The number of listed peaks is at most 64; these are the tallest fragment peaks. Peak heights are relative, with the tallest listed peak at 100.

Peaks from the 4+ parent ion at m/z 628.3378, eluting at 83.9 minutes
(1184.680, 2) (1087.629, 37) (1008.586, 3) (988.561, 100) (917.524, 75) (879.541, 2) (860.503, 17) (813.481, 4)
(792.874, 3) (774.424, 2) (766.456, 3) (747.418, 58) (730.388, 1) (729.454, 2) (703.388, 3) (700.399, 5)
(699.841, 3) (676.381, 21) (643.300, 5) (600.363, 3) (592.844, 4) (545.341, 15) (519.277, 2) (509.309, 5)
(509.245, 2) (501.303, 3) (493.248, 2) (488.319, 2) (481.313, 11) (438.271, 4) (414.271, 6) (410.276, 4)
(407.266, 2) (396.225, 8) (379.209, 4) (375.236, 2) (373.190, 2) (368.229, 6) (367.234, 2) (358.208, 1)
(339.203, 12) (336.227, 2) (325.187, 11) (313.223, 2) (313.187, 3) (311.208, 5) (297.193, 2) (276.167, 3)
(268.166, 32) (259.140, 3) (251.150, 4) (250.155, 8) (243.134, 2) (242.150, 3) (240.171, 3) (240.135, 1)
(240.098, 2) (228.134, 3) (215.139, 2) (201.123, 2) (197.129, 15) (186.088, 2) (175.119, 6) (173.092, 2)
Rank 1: GGGVHTPELHADNLEGILAQSPGLK
Conf.: 90%
Other contenders: n/a
PTMs: none
Intensity explained: 6%
Backbone bonds with an ion: 9 of 24
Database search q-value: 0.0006
Precursor neutral mass: 2509.322 Da
Residues the ladder does not order: G1-T6, P7-H10, A11-N13, E15-G16, A19-Q20, P22-K25
Fragment matches: y4 = 414.27 | y5 = 501.30 | y7 = 700.40 | y8 = 813.48 | b6 = 509.25 | b10^2+ = 493.25 | b13^2+ = 643.30 | b14^2+ = 699.84 | b16^2+ = 792.87 | y5-H2O^2+ = 242.15

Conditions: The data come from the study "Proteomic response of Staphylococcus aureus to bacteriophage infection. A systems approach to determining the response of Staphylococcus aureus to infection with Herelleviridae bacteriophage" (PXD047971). The sample was obtained from Staphylococcus aureus. Experimental condition: strain: SA191REV (sequence type 239); material: cells; medium: LB. Digested with trypsin. MS instrument: Q Exactive HF.